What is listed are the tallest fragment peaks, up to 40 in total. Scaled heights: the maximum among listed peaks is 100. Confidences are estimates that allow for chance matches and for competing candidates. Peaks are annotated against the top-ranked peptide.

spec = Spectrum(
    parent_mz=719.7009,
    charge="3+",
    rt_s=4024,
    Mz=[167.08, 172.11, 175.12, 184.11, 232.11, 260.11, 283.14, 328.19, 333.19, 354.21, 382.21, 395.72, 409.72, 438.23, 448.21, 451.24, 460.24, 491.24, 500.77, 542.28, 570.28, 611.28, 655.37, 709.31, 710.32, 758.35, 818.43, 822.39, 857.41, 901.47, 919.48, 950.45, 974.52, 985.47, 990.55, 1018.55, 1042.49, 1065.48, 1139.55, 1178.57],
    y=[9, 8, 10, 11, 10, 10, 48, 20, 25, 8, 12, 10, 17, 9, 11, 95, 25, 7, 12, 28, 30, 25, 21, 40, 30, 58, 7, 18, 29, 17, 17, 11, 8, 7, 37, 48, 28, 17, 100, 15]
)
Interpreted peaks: 175.12 -> y1 | 333.19 -> y3 | 448.21 -> y4 | 611.28 -> y5 | 758.35 -> y6 | 857.41 -> y7 | 985.47 -> y8 | 1042.49 -> y9 | 1139.55 -> y10 | 570.28 -> y10 2+ | 542.28 -> b4 | 655.37 -> b5 | 328.19 -> b5 2+ | 818.43 -> b6 | 409.72 -> b6 2+ | 919.48 -> b7 | 460.24 -> b7 2+ | 1018.55 -> b8 | 901.47 -> b7-H2O | 451.24 -> b7-H2O 2+ | 500.77 -> b8-H2O 2+ | 990.55 -> a8 | 283.14 -> internal PGQ | 382.21 -> internal VPGQ
What it could be: {"TRFHLYTVPGQVFYDASR": "99%"}
Mods: none
Calculated mass: 2156.0803 Da
Mass error: +0.3 ppm
Cleavages seen: 13 of 17
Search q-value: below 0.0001
Protein's organism: Myxococcus xanthus
Observed mass: 2156.081 Da

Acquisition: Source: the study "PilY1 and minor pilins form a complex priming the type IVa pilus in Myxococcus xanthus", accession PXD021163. Sample organism: Myxococcus xanthus DK 1622. The peptides result from digestion with trypsin. Instrument used: Q Exactive.